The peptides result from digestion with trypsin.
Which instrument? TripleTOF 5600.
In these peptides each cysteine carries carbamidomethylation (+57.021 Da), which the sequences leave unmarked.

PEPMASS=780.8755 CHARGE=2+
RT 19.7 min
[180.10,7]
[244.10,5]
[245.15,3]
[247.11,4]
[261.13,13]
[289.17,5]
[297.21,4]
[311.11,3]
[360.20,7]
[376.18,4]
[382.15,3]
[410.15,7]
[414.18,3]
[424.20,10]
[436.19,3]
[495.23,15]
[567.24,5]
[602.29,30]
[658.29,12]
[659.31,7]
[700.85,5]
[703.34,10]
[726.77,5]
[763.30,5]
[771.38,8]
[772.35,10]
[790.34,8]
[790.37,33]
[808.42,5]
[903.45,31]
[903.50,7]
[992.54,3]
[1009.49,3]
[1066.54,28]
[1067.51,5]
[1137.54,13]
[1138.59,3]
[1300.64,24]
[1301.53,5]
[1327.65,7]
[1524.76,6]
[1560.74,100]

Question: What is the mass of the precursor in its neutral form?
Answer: It comes to 1559.736 Da, via (m/z − 1.00728) × 2.

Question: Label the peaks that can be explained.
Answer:
289.17 → y2 +NR
602.29 → y5 +PTD
703.34 → y6 +T
790.37 → y7 +S
903.45 → y8 +I
1066.54 → y9 +Y
1137.54 → y10 +A
1300.64 → y11 +Y
261.13 → b2 +LM(+15.99)
424.20 → b3 +Y
495.23 → b4 +A
658.29 → b5 +Y
771.38 → b6 +I
360.20 → b3-64
772.35 → prec-17(2+)
311.11 → internal-M(+15.99)Y

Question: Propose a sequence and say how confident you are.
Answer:
  LM(+15.99)YAYISTPTDNR, probability 0.99